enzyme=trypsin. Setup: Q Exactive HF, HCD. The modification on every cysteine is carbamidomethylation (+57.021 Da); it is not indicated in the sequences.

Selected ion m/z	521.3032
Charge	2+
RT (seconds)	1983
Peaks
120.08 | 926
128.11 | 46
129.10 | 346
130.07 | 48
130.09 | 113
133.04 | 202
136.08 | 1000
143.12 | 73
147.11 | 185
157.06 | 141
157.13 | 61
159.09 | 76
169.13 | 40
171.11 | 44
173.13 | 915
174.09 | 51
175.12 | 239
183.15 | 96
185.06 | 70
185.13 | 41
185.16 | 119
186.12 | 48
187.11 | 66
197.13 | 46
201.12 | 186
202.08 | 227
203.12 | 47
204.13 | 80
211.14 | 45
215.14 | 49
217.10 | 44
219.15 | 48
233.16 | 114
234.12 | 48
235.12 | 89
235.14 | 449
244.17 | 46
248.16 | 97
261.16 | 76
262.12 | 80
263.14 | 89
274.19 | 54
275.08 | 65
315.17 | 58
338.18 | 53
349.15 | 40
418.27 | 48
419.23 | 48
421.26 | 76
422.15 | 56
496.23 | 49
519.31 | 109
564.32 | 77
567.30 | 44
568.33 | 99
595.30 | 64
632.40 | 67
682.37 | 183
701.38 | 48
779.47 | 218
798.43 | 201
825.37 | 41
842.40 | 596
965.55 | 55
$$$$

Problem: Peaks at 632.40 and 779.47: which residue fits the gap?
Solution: A residue mass of 147.07, that of phenylalanine (F), matches the observed gap of 147.07.

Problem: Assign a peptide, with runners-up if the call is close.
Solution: YVFLTGITK, probability 0.99

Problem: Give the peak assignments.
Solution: 136.08 immonium Y; 120.08 immonium F; 235.14 a2; 129.10 y1-18; 779.47 y7; 201.12 y4-17^2+; 147.11 y1; 130.09 y1-17; 519.31 y5; 248.16 y2; 263.14 b2; 632.40 y6; 418.27 y4

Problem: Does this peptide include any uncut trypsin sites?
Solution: Missed cleavages: none.

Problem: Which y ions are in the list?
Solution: y1, y2, y4, y5, y6 and y7.

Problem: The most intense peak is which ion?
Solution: At m/z 136.08 the ion is immonium Y, which denotes the immonium ion of tyrosine.

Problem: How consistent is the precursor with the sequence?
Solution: The deviation from the calculated m/z of 521.3026 is +1.2 ppm.